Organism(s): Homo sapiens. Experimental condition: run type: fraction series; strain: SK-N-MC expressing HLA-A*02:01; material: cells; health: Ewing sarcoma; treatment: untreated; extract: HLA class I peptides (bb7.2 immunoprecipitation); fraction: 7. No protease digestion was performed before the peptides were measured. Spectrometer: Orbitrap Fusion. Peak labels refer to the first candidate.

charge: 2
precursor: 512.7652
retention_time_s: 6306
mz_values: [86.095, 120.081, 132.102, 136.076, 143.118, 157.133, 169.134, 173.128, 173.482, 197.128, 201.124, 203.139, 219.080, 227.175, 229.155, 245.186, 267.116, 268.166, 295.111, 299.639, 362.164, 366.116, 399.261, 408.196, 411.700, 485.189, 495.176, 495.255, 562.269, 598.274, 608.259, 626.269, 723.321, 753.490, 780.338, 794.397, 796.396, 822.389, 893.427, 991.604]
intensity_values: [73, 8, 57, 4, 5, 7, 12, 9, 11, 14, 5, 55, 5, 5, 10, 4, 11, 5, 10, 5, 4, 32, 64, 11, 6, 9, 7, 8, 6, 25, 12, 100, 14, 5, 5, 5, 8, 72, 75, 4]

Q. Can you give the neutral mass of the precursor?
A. First m/z − 1.00728, then × 2: 1023.516 Da.

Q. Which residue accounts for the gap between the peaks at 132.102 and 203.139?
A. The spacing comes out at 71.037. That corresponds to alanine (A), residue mass 71.037.

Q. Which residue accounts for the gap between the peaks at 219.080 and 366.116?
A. For a gap of 147.036, the match is methionine (M) with oxidation, with residue mass 147.035.

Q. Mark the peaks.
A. 626.269: b5 | 893.427: b8 | 86.095: immonium L/I | 822.389: b7 | 399.261: y4 | 132.102: y1 | 203.139: y2 | 366.116: b3 | 598.274: a5 | 723.321: b6 | 197.128: internal-PV | 169.134: internal-PV-CO | 608.259: b5-H2O | 408.196: internal-M(ox)FI | 267.116: internal-M(ox)F-CO | 295.111: internal-M(ox)F | 120.081: immonium F | 495.176: b4-H2O | 562.269: b5-CH4SO | 268.166: internal-PVA | 219.080: b2 | 794.397: a7

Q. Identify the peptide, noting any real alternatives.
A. SMM(ox)FIPVAL
How sure: good, 95%

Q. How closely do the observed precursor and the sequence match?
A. Theoretical m/z = 512.7639, thus error = +2.5 ppm.